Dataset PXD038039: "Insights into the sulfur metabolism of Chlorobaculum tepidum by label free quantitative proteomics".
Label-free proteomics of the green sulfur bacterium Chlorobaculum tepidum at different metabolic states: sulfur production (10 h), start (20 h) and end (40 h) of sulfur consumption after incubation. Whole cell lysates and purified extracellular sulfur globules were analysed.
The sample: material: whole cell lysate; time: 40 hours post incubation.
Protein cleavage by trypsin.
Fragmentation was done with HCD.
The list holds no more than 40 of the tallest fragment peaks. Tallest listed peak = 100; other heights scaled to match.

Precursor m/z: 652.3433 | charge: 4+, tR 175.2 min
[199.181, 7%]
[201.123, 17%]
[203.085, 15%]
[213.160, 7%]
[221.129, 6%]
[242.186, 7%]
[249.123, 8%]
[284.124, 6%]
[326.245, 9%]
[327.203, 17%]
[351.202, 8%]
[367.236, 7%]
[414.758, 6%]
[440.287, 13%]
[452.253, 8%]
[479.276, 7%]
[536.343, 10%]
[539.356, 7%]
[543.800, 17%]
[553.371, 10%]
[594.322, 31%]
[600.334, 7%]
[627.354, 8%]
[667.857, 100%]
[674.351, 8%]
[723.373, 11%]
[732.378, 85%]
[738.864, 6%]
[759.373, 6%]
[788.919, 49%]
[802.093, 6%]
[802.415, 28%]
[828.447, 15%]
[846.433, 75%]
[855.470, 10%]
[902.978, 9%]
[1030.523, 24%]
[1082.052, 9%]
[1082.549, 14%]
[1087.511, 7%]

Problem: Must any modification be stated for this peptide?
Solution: No.

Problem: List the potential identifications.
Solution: AMLKTEQIDLEFTEEAIREIAR (confidence 0.99)

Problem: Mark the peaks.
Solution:
ion	m/z
b2	203.085
int FT-CO	221.129
int LK	242.186
int FT	249.123
y7++	414.758
y8++	479.276
y9++	543.800
y10++	594.322
y5-NH3	627.354
y11++	667.857
b6	674.351
y12-H2O++	723.373
y12++	732.378
y13++	788.919
y20+++	802.093
b7	802.415
y14++	846.433
y15++	902.978
b9	1030.523
y18++	1082.052
y18++ M+1	1082.549

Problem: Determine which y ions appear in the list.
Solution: y7, y8, y9, y10, y11, y12, y13, y14, y15, y18 and y20.

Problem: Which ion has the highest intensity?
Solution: m/z: 667.857 | Ion: y11++ | Description: the last 11 residues (FTEEAIREIAR), charge 2+

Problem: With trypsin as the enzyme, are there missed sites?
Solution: 2 missed: after K4 and R18.

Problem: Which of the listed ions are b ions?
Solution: b2, b6, b7 and b9.